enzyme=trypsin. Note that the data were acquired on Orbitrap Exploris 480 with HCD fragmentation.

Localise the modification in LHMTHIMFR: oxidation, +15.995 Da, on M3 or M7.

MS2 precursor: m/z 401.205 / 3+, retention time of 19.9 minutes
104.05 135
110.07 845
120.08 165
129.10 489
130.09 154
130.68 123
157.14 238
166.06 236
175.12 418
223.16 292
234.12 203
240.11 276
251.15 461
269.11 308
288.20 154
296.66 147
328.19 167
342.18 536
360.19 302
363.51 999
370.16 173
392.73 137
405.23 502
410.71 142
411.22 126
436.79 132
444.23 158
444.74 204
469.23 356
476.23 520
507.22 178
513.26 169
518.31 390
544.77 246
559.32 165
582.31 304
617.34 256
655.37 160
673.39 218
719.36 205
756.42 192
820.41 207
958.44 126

So it is M7: LHMTHIM(ox)FR. The signal assigned to y5++ at 360.19, y3 at 469.23 and y4 at 582.31 is compatible with M7 and not with M3.

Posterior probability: 0.99
Assignments: 104.05 (immonium M), 110.07 (immonium H), 120.08 (immonium F), 175.12 (y1), 223.16 (a2), 251.15 (b2), 360.19 (y5++), 363.51 (y8+++), 370.16 (int(HMT)), 405.23 (y3-CH4SO), 410.71 (y6++), 444.23 (y7-CH4SO++), 469.23 (y3), 476.23 (y7++), 507.22 (int(HMTH)), 518.31 (y4-CH4SO), 544.77 (y8++), 582.31 (y4), 655.37 (y5-CH4SO), 719.36 (y5), 756.42 (y6-CH4SO), 820.41 (y6)